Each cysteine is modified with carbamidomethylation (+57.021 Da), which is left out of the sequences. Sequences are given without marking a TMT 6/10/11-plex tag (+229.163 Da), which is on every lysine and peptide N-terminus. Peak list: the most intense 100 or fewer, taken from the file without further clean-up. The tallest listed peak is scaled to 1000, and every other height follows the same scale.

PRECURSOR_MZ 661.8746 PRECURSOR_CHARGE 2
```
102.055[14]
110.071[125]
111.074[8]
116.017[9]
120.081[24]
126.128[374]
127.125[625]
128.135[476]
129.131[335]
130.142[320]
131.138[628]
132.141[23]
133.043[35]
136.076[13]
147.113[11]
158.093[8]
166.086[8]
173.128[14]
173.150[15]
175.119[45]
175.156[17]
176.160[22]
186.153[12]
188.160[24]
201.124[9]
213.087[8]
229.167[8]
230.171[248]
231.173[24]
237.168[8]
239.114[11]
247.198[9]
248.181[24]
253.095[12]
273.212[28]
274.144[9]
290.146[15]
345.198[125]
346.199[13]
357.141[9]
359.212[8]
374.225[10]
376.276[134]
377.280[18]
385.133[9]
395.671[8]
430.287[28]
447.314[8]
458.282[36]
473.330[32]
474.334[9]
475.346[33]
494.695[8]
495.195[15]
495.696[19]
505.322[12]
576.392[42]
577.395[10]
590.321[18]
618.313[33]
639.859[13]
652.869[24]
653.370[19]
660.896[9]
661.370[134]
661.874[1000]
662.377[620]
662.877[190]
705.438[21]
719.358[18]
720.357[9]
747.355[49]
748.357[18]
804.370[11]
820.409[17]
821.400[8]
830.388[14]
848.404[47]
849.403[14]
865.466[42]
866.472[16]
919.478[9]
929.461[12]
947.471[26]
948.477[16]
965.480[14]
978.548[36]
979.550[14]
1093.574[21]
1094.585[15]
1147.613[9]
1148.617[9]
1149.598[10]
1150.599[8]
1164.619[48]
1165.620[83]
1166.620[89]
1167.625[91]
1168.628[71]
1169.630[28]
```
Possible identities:
1. DLCETVK [99%]
Mods: only the fixed ones; Elemental formula: C51[13C]8H101N11[15N]2O18S; Calculated monoisotopic mass: 1321.7317 Da; Precursor error: +2.2 ppm; Share of listed intensity explained: 82%; Backbone bonds with an ion: 6 of 6
Labelled peaks:
102.055  imm E
126.128  reporter ion
127.125  reporter ion
128.135  reporter ion
129.131  reporter ion
130.142  reporter ion
131.138  reporter ion
132.141  reporter ion iso1
133.043  imm C(cam)
230.171  cleaved tag
231.173  cleaved tag iso1
345.198  b1
346.199  b1 iso1
376.276  y1
377.280  y1 iso1
430.287  a2
458.282  b2
475.346  y2
576.392  y3
577.395  y3 iso1
590.321  a3
618.313  b3
652.869  precursor-H2O(2+)
653.370  precursor-H2O(2+) iso1
661.874  precursor(2+)
662.377  precursor(2+) iso1
662.877  precursor(2+) iso2
705.438  y4
719.358  a4
720.357  a4 iso1
747.355  b4
748.357  b4 iso1
820.409  a5
830.388  b5-H2O
848.404  b5
849.403  b5 iso1
865.466  y5
866.472  y5 iso1
919.478  a6
929.461  b6-H2O
947.471  b6
948.477  b6 iso1
978.548  y6
979.550  y6 iso1

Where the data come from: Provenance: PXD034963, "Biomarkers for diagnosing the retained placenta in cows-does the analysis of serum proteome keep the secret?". Taxonomy: Bos taurus. The study asked whether the serum proteome of dairy cows reveals biomarkers of retained placenta. Serum collected 12-24 h after calving from 9 cows with retained placenta and 6 with physiologic puerperium was compared by TMT-labelled LC-MS/MS, with each run holding five samples plus a pooled internal standard. Sample conditions: material: serum; time: 12-24 h after calving; mixed groups: retained placenta and physiologic puerperium samples plus pooled internal standard. The sample was digested using trypsin. Acquired on Q Exactive.